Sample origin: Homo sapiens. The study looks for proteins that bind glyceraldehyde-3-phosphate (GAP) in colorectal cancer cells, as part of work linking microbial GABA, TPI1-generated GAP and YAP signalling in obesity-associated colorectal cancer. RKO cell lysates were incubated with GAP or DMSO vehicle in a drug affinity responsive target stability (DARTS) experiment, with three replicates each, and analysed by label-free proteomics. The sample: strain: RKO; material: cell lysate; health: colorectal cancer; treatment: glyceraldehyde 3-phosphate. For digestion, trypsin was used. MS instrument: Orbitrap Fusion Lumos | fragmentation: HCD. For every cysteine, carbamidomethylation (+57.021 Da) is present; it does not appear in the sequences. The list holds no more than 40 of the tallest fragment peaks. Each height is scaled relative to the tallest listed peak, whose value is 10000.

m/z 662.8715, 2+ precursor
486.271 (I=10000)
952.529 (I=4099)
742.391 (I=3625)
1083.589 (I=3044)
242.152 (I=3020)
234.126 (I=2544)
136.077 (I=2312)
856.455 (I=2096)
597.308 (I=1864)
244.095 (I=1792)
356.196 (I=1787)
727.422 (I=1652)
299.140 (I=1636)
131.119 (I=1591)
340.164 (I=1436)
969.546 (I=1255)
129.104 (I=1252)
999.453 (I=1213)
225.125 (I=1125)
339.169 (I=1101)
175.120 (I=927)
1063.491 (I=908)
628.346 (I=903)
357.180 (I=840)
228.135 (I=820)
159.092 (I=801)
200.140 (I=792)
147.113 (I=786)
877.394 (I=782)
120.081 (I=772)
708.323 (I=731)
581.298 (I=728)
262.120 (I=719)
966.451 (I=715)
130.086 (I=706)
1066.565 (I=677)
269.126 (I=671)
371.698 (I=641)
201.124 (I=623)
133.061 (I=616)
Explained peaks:
| m/z | ion |
|---|---|
| 147.11 | y1+ |
| 486.27 | y5+ |
| 727.42 | y7+ |
| 856.46 | y8+ |
| 969.55 | y9+ |
| 1083.59 | y10+ |
| 242.15 | b2+ |
| 356.20 | b3+ |
| 129.10 | y1-H2O+ |
| 130.09 | y1-NH3+ |
| 200.14 | y2-H2O+ |
| 201.12 | y2-NH3+ |
| 597.31 | y6-NH3+ |
| 1066.57 | y10-NH3+ |
| 225.13 | b2-NH3+ |
| 339.17 | b3-NH3+ |
| 581.30 | b5-NH3+ |
| 228.14 | internal NL |
| 269.13 | internal PGN |
| 340.16 | internal PGNA |
| 357.18 | internal NLQ[Deamidated] |
Putative IDs:
#1 LQNLQ[Deamidated]LQPGNAK [99%]
Modifications: deamidation on Q5
Formula: C57H97N17O19
Theoretical neutral mass: 1323.7147 Da
Error: +10.4 ppm
Share of listed intensity explained: 57%
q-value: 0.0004
From protein: Sterol carrier protein 2 (SCP2, P22307)
Protein's organism: Homo sapiens
Measured neutral mass: 1323.728 Da